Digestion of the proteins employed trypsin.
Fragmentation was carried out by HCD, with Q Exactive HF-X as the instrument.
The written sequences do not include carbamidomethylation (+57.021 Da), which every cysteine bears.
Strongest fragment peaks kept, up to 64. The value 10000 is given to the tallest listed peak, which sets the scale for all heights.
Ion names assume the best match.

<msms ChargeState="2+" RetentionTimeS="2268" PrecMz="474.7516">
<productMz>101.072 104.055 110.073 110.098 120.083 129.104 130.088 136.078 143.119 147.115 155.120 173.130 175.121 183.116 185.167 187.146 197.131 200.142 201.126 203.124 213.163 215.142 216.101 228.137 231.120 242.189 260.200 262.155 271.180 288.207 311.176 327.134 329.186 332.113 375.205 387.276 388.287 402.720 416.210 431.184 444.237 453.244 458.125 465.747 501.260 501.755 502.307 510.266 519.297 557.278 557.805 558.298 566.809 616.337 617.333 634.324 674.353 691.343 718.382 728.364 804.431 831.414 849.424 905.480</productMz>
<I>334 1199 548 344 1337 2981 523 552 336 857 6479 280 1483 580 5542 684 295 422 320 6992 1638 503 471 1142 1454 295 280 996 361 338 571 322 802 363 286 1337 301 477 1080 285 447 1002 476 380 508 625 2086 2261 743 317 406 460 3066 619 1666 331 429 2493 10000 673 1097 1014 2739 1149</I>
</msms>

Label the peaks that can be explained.
175.121 [y1 +R], 288.207 [y2 +I], 387.276 [y3 +V], 502.307 [y4 +D], 617.333 [y5 +D], 718.382 [y6 +T], 849.424 [y7 +M], 231.120 [b2 +VM], 271.180 [y2-17], 831.414 [y7-18], 416.210 [y7-18(2+)], 203.124 [a2], 465.747 [prec-18(2+)], 332.113 [internal TDD], 431.184 [internal TDDV], 104.055 [immonium M]

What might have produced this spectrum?
VMTDDVIR
Match probability: 0.99

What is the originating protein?
Formate acetyltransferase (pflB, A0AAW8RFT6, Carnobacterium divergens), residues 200 to 207 (other genes whose proteins hold it: 1).